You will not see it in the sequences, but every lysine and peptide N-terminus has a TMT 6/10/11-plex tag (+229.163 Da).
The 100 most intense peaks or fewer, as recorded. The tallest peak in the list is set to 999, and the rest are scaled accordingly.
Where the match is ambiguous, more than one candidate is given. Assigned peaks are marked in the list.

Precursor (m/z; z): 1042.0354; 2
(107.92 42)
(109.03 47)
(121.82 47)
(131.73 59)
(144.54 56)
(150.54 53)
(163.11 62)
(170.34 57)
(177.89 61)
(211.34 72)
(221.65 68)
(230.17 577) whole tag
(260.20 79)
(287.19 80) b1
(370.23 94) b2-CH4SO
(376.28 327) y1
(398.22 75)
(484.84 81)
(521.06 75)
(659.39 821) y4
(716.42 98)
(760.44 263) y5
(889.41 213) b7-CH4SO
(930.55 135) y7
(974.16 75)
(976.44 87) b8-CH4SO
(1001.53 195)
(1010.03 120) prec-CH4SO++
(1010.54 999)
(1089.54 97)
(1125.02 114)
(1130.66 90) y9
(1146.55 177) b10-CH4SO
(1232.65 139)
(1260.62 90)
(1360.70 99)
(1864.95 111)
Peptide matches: {"GM[+15.9949]TSESDSLGLTPGEK": "good, 90%"}
Mods: oxidation on M2; Chemical formula: C81[13C]8H149N19[15N]2O33S; Calculated mass: 2082.0556 Da; Explained intensity: 50%; Bond coverage: 6 of 15; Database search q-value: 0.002; Species: Canis lupus; Measured neutral mass: 2082.056 Da; Residues the ladder does not order: M2-D7, S8-L9, G10-L11, P13-E15

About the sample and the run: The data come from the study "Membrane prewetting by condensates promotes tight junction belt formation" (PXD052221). Sample organism: Canis lupus familiaris. The sample: strain: MDCK-II. Digestion of the proteins employed trypsin. The instrument used was Orbitrap Fusion Lumos.